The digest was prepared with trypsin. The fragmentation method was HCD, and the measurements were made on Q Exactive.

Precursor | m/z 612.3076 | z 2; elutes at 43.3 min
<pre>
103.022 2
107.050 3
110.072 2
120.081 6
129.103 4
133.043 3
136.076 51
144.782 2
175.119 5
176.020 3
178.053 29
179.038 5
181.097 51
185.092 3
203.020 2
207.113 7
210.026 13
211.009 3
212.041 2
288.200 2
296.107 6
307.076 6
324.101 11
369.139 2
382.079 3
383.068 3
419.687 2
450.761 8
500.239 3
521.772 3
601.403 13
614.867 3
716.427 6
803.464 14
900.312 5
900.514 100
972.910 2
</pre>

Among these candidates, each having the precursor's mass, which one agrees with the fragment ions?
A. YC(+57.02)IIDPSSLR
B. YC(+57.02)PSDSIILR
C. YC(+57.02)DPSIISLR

Option B, YC(+57.02)PSDSIILR. b and y ions matched in the spectrum: 5 for A, 8 for B and 6 for C.

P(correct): 0.99
Matched peaks: 175.119 (y1), 288.200 (y2), 601.403 (y5), 716.427 (y6), 803.464 (y7), 900.514 (y8), 450.761 (y8^2), 324.101 (b2), 521.772 (y9-H2O^2), 296.107 (a2), 185.092 (int PS), 500.239 (int PSDSI), 133.043 (immonium C(cam)), 136.076 (immonium Y)